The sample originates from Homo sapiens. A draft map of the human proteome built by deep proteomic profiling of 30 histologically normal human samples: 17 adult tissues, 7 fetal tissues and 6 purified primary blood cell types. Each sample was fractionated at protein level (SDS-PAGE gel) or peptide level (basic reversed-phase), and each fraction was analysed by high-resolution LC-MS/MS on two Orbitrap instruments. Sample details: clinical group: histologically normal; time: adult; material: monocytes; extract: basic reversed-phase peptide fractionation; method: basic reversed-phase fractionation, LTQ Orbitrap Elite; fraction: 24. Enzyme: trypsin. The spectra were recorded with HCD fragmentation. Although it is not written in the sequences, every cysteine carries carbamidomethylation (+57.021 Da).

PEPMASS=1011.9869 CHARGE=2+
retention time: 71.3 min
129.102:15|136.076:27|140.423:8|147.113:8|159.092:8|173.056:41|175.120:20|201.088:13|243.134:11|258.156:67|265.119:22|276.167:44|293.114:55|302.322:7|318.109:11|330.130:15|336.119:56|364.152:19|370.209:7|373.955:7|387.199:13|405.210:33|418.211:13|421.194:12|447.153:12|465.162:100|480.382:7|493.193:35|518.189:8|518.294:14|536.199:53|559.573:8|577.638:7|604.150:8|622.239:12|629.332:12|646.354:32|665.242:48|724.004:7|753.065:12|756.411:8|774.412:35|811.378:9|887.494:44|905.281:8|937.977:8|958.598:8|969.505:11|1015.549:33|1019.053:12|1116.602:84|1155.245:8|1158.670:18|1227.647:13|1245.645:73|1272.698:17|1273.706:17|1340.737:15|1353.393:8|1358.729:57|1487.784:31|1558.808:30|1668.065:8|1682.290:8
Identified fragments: y1 +R (175.120), y2 +T (276.167), y3 +E (405.210), y4 +I (518.294), y5 +Q (646.354), y6 +Q (774.412), y7 +L (887.494), y8 +Q (1015.549), y9 +T (1116.602), y10 +E (1245.645), y11 +L (1358.729), y12 +E (1487.784), y13 +A (1558.808), b1 +[Carbamyl]-E (173.056), b2 +Y (336.119), b3 +E (465.162), b4 +A (536.199), b5 +E (665.242), y2-H2O (258.156), y3-H2O (387.199), y5-NH3 (629.332), b2-H2O (318.109), b3-H2O (447.153), b4-H2O (518.189), EA internal (201.088), EL internal (243.134), YE-CO internal (265.119), YE internal (293.114), EAE internal (330.130), YEA internal (364.152), QLQ internal (370.209), YEAE internal (493.193), Y immonium (136.076)
Sequence: [Carbamyl]-EYEAELETQLQQIETR (almost certain)
PTMs: carbamylation on the N-terminus
Monoisotopic mass: 2021.9542 Da
Precursor mass error: +2.5 ppm
Bonds covered: 15 of 15
Source protein: Nuclear distribution protein nudE homolog 1 (NDE1, Q9NXR1)
Position in protein: 45-60
Species: Homo sapiens
Order taken from the database: none